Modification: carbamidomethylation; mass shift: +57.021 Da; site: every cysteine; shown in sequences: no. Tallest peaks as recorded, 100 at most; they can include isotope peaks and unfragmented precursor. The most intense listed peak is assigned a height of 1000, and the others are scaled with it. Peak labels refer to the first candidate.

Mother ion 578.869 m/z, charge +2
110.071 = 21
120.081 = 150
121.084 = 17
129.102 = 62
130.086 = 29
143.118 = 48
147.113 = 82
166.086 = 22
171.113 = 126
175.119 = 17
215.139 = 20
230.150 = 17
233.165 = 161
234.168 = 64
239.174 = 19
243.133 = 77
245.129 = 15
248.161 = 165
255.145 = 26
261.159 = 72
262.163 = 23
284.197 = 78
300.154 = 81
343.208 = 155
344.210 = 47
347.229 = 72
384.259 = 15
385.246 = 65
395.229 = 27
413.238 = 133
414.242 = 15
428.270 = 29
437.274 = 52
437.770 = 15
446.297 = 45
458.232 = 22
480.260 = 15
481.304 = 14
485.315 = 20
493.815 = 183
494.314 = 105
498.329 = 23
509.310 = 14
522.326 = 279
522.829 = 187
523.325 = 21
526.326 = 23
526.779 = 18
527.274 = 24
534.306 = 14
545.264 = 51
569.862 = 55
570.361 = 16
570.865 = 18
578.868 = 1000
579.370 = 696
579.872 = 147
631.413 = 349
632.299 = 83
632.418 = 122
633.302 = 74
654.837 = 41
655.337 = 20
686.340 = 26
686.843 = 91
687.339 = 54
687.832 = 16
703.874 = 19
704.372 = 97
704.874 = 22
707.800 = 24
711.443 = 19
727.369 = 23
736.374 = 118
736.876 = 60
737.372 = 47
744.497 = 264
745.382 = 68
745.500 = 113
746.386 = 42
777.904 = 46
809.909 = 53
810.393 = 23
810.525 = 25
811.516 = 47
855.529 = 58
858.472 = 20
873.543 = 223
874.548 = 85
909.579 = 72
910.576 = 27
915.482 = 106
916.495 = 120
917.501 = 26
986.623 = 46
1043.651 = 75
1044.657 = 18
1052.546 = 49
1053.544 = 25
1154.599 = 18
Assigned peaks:
- y1 +K, 147.113
- y2 +T, 248.161
- y3 +V, 347.229
- y4 +V, 446.297
- y6 +GK, 631.413
- y7 +L, 744.497
- y8 +E, 873.543
- y8(2+), 437.274
- y9 +L, 986.623
- y9(2+), 493.815
- y10 +G, 1043.651
- y10(2+), 522.326
- b2 +LG, 171.113
- b3 +L, 284.197
- b4 +E, 413.238
- b5 +L, 526.326
- b7 +GK, 711.443
- b9 +VV, 909.579
- y1-18, 129.102
- y1-17, 130.086
- y2-18, 230.150
- y8-18, 855.529
- y8-18(2+), 428.270
- b4-18, 395.229
- a2, 143.118
- a4, 385.246
- a5, 498.329
- prec-18(2+), 569.862
- prec(2+), 578.868
- LE-28 internal, 215.139
- LE internal, 243.133
- GLE internal, 300.154
- GKVV internal, 384.259
- b4 13C, 414.242
- y9(2+) 13C, 494.314
- y10(2+) 13C, 522.829
- prec-18(2+) 13C, 570.361
- prec-18(2+) 13C2, 570.865
- prec(2+) 13C, 579.370
- prec(2+) 13C2, 579.872
- y6 13C, 632.418
- y7 13C, 745.500
- y8 13C, 874.548
- b9 13C, 910.576
- y10 13C, 1044.657
Ranking:
  LGLELGKVVTK, 99%
Backbone bonds with an ion: 9 of 10
Stretches of unproven order: G6-K7
Another precursor seems to contribute: IFVM(+15.99)ATHGLLSSDAPR, 3+, precursor 577.64. Ions: y1 175.119, b2 261.159, y3 343.208, y4 458.232, y5 545.264, y6 632.299, y7 745.382, y8 858.472, y10 1052.546

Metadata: organism=Homo sapiens. Proteolysis: trypsin. Fragmentation mode: HCD.